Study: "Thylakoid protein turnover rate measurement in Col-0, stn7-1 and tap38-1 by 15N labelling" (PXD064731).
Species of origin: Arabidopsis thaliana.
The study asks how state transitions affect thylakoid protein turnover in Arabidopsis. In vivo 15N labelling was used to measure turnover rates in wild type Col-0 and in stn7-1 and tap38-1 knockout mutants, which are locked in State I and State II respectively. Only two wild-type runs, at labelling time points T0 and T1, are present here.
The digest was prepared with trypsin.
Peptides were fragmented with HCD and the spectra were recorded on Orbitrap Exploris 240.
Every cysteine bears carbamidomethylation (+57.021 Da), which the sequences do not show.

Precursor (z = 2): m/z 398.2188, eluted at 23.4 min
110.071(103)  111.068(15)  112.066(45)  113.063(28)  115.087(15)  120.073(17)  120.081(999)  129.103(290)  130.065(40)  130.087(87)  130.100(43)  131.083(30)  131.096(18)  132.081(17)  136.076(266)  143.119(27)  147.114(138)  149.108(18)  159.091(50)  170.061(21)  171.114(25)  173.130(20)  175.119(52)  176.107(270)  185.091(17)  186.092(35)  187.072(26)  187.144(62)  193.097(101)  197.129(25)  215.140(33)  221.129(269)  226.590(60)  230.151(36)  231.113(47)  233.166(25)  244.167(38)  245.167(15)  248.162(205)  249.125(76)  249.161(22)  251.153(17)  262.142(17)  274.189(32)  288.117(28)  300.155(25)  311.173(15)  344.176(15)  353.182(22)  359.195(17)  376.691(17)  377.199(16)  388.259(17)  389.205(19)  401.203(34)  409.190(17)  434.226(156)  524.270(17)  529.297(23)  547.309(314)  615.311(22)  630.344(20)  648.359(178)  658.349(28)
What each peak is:
* 147.114 = y1+ +K
* 248.162 = y2+ +T
* 434.226 = y4+ +GE
* 547.309 = y5+ +L
* 648.359 = y6+ +T
* 249.125 = b2+ +FT
* 129.103 = y1-H2O+
* 130.087 = y1-NH3+
* 230.151 = y2-H2O+
* 359.195 = y3-H2O+
* 529.297 = y5-H2O+
* 630.344 = y6-H2O+
* 231.113 = b2-H2O+
* 221.129 = a2+
* 143.119 = int(LG-CO)
* 171.114 = int(LG)
* 187.072 = int(GE)
* 187.144 = int(TL-CO)
* 197.129 = int(TL-H2O)
* 215.140 = int(TL)
* 300.155 = int(LGE)
* 401.203 = int(TLGE)
* 120.081 = Imm-F
ID: FTLGETK (confidence 0.99)
Modified residues: none | Molecular formula: C36H58N8O12 | Monoisotopic mass: 794.4174 Da | Precursor mass error: +7.1 ppm | Share of listed intensity explained: 65% | Backbone bonds with an ion: 5 of 6 | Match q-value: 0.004 | Measured neutral mass: 794.423 Da